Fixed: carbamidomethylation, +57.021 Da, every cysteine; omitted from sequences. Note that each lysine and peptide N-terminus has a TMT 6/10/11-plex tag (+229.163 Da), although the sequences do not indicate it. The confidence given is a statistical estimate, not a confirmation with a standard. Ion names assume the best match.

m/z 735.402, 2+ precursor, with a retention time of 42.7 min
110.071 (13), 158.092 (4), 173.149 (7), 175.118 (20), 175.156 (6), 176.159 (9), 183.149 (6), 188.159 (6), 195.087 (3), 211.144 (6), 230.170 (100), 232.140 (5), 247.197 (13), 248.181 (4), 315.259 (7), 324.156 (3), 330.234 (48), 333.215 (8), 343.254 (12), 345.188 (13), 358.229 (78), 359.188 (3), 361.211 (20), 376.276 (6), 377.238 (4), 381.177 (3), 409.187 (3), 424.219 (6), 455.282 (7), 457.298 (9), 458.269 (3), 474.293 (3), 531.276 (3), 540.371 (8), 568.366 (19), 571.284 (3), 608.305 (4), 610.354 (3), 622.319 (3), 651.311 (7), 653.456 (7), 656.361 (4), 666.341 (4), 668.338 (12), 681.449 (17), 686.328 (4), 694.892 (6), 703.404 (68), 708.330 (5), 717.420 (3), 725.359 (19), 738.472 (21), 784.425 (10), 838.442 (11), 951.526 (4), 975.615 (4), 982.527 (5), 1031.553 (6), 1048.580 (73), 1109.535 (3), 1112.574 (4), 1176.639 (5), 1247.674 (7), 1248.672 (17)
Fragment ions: 175.118 [y1]; 409.187 [y3]; 1112.574 [y10]; 358.229 [b1]; 455.282 [b2]; 568.366 [b3]; 681.449 [b4]; 738.472 [b5]; 158.092 [y1-17]; 345.188 [y3-64]; 571.284 [y5-64]; 668.338 [y6-64]; 725.359 [y7-64]; 838.442 [y8-64]; 951.526 [y9-64]; 1048.580 [y10-64]; 330.234 [a1]; 540.371 [a3]; 653.456 [a4]; 703.404 [prec-64^2]; 324.156 [PPE internal]; 381.177 [GPPE internal]; 230.170 [cleaved tag]
Peptide: QPLLGPPESM(+15.99)R, 99%
Formula: C61[13C]4H109N16[15N]O19S
Theoretical neutral mass: 1468.7911 Da
Cleavages seen: 7 of 10
Precursor neutral mass: 1468.789 Da
Residues whose order the peaks leave open: P6-E8, S9-M10

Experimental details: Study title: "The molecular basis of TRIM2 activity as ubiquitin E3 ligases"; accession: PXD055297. The study covers Homo sapiens and Mus musculus. The sample: method: TMT isobaric labelling, high pH reversed-phase fractionation, nanoLC-MS/MS DDA; fraction: fraction 10. Digestion was done with trypsin. Acquired with HCD fragmentation.